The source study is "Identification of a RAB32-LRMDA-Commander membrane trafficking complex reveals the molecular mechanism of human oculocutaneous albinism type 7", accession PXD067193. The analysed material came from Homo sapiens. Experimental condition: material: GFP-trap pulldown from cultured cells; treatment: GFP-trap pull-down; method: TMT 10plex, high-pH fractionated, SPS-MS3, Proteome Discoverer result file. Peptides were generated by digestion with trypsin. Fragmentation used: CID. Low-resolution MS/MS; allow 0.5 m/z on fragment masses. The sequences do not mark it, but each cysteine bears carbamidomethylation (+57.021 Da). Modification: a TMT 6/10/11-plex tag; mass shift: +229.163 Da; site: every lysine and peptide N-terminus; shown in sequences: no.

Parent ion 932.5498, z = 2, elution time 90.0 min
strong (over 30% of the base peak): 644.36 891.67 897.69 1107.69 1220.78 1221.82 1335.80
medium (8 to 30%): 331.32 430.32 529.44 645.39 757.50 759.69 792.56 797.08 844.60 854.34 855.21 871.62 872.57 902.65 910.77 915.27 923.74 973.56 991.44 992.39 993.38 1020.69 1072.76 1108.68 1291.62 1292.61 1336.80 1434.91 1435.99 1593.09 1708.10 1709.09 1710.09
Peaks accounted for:
| m/z | ion |
|---|---|
| 331.32 | b1 |
| 430.32 | b2 |
| 529.44 | b3 |
| 644.36 | b4 |
| 645.39 | b4 isotope |
| 757.50 | b5 |
| 792.56 | y4 |
| 797.08 | b10²⁺ |
| 844.60 | b6 |
| 891.67 | y5 |
| 923.74 | precursor-H2O²⁺ |
| 973.56 | b7 |
| 1020.69 | y6 |
| 1072.76 | b8 |
| 1107.69 | y7 |
| 1108.68 | y7 isotope |
| 1220.78 | y8 |
| 1221.82 | y8 isotope |
| 1335.80 | y9 |
| 1336.80 | y9 isotope |
| 1434.91 | y10 |
| 1435.99 | y10 isotope |
| 1593.09 | b10 |
Rank 1: TVVDLSEVYKPR
Confidence in the match: confident, 99%
PTMs: only the fixed ones
Molecular formula: C79[13C]8H144N18[15N]2O24
Calculated mass: 1863.0871 Da
Explained intensity: 64%
From protein: Coiled-coil domain-containing protein 93 (CCDC93, Q567U6)
Measured neutral mass: 1863.085 Da
Order not fixed by the main ion series: Y9-K10, P11-R12